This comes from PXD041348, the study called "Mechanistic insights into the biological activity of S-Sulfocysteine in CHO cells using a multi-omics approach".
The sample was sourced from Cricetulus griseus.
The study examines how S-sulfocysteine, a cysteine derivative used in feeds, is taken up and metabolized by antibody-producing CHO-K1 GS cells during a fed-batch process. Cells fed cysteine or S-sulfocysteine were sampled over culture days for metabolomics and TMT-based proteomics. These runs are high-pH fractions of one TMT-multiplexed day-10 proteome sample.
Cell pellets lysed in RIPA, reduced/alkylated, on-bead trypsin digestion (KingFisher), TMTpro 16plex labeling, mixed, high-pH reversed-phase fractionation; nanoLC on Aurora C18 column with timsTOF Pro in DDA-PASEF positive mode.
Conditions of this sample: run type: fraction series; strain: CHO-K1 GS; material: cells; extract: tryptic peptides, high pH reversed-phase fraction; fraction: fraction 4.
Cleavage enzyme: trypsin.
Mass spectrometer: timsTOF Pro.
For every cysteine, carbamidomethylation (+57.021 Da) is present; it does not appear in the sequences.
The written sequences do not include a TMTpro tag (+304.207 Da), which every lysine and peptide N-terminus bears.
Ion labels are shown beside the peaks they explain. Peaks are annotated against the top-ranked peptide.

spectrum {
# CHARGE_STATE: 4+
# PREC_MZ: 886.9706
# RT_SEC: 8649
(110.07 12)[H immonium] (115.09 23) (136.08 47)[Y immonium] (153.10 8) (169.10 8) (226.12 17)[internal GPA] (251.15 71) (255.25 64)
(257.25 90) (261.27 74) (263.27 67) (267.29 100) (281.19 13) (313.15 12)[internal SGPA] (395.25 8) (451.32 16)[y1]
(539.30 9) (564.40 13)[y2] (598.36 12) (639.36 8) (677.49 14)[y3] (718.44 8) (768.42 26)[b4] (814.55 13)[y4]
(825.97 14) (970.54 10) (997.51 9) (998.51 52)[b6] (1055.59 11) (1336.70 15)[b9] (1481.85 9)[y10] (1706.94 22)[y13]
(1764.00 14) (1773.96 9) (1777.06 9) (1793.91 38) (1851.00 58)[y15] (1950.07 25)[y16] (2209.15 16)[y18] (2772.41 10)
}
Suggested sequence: FSTQETPQICVVGSGPAGFYTAQHLLK
Certainty: very likely, 90%
Could also be: none
Modified residues: only the fixed ones; Theoretical neutral mass: 3543.8681 Da; Intensity explained: 35%; Bond coverage: 11 of 26; Neutral mass: 3543.853 Da; Specificity: one end was not made by the enzyme